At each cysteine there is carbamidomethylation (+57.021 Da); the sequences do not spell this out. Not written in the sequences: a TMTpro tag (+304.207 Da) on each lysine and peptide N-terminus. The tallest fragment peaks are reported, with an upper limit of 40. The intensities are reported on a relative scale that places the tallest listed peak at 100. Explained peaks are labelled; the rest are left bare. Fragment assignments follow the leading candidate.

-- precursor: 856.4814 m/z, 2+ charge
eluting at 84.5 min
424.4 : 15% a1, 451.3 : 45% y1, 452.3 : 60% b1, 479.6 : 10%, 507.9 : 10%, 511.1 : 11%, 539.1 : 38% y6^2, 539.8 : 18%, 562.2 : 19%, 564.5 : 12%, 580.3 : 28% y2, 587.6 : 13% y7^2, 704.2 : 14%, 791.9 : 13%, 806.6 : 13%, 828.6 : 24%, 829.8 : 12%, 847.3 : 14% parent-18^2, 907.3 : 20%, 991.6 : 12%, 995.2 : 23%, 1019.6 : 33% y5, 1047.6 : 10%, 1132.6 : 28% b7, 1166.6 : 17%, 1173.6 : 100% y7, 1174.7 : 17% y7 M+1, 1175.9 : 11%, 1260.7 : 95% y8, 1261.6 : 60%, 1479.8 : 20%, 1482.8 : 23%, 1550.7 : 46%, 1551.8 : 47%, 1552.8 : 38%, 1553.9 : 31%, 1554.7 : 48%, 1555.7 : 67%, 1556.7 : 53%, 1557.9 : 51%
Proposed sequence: FSPGYYLEK
Probability: 0.98
Alternative assignments: none
Modifications: only the fixed ones
Theoretical neutral mass: 1710.9478 Da
Error: +0.3 ppm
Explained intensity: 40%
Backbone bonds with an ion: 6 of 8
Protein: UDP-glucuronosyltransferase (Ugt2b36, Q3UEP4)
Position in protein: 175-183
Species: Mus musculus
Precursor neutral mass: 1710.948 Da
Order taken from the database: Y5-L7

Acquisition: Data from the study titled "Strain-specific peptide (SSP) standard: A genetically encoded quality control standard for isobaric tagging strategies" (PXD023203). The sample derives from Mus musculus. Digestion protease: trypsin. Mass spectrometer Orbitrap Eclipse, fragmentation CID. MS2 resolution: low (0.5 m/z tolerance).